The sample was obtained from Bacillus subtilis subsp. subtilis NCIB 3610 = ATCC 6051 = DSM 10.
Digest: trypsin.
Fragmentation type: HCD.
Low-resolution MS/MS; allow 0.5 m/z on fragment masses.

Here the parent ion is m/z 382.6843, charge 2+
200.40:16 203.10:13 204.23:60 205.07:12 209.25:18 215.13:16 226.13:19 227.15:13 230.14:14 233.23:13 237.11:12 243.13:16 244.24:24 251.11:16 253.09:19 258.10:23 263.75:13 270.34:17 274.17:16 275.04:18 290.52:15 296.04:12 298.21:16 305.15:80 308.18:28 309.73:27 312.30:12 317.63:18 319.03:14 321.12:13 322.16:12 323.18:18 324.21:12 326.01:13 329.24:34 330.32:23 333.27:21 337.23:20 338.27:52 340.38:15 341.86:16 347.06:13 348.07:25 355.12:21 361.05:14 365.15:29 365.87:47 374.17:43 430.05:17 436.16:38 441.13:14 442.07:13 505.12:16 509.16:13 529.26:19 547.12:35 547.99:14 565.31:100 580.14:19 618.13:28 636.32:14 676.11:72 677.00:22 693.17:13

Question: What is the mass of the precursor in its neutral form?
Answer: 763.354 Da, calculated as (m/z − 1.00728) × 2.

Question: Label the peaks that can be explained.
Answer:
m/z 204.23: y2 +GK
m/z 305.15: y3 +T
m/z 436.16: y4 +M
m/z 565.31: y5 +E
m/z 329.24: b3 +AQE
m/z 618.13: b6 +MTG

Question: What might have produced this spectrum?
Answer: {"AQEMTGK": "99%"}

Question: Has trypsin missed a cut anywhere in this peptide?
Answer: No missed sites.

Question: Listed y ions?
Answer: y2, y3, y4 and y5.

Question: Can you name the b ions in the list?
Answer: b3 and b6.

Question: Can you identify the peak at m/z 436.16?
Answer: The peak at m/z 436.16 is the ion y4, which here means the last 4 residues (MTGK), charge 1+.